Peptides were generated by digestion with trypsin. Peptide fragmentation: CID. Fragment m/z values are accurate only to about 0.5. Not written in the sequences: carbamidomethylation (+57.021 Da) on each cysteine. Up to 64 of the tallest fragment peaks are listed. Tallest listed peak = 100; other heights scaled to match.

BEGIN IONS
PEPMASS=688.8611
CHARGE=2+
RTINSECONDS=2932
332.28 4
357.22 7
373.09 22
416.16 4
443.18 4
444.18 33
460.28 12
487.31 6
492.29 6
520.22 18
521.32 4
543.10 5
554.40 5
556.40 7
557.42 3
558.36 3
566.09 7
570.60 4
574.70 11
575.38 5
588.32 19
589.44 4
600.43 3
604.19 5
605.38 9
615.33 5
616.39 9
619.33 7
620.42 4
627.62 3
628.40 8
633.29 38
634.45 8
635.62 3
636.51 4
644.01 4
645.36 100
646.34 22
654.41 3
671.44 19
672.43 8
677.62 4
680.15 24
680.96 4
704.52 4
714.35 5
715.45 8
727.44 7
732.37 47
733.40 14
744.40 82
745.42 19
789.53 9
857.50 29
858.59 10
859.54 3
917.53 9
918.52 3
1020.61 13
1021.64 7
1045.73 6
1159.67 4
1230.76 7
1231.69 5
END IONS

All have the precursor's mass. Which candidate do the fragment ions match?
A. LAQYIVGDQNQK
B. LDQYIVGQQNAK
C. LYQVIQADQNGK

Answer: B

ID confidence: 0.99
What each peak is:
- 332.28: y_3
- 357.22: b_3
- 443.18: y_4-NH3
- 460.28: y_4
- 492.29: a_4
- 520.22: b_4
- 521.32: b_4 iso1
- 574.70: y_10²⁺
- 588.32: y_5
- 589.44: y_5 iso1
- 605.38: a_5
- 615.33: b_5-H2O
- 616.39: b_5-NH3
- 628.40: y_6-NH3
- 633.29: b_5
- 634.45: b_5 iso1
- 645.36: y_6
- 646.34: y_6 iso1
- 680.15: precursor-H2O²⁺
- 714.35: b_6-H2O
- 715.45: b_6-NH3
- 727.44: y_7-NH3
- 732.37: b_6
- 733.40: b_6 iso1
- 744.40: y_7
- 745.42: y_7 iso1
- 789.53: b_7
- 857.50: y_8
- 858.59: y_8 iso1
- 917.53: b_8
- 918.52: b_8 iso1
- 1020.61: y_9
- 1021.64: y_9 iso1
- 1159.67: b_10
- 1230.76: b_11
- 1231.69: b_11 iso1